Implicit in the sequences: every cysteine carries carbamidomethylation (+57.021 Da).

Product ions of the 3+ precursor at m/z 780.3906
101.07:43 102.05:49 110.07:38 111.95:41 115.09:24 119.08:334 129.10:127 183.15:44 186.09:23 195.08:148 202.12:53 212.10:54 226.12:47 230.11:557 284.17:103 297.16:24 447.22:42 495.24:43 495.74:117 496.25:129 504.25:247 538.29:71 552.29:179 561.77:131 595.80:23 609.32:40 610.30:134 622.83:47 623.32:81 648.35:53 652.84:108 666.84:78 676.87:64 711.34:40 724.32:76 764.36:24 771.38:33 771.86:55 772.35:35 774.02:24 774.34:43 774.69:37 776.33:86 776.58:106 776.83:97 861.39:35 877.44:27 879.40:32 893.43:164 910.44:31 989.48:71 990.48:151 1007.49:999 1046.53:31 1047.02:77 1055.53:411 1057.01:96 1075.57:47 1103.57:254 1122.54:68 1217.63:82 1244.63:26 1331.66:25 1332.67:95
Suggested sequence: TQPGKEHVMNPLPQATNPDHK
P(correct): 0.99
Modifications: none | Calculated mass: 2338.1488 Da | Matched intensity: 62% | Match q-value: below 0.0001 | Neutral mass: 2338.150 Da
Fragment annotation:
101.07 → imm. Q
102.05 → imm. E
110.07 → imm. H
129.10 → y1-H2O+
202.12 → a2+
212.10 → b2-H2O+
226.12 → internal-QP
230.11 → b2+
284.17 → y2+
297.16 → internal-PQA
495.24 → y9-H2O++
495.74 → b9-H2O++
496.25 → y4+
504.25 → y9++
561.77 → b10++
609.32 → y11++
610.30 → y5+
648.35 → internal-PGKEHV
666.84 → b12++
711.34 → y6+
764.36 → y7-H2O+
877.44 → b8+
910.44 → y8+
989.48 → y9-H2O+
990.48 → b9-H2O+
1007.49 → y9+
1047.02 → y19-NH3++
1055.53 → y19++
1122.54 → b10+
1217.63 → y11+
1331.66 → y12+
1332.67 → b12+

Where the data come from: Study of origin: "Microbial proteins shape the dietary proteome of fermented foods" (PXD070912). Conditions of this sample: material: tempeh; extract: SDS lysate, S-Trap tryptic peptides. Protease used: trypsin. Instrument = Orbitrap Exploris 480; fragmentation = HCD.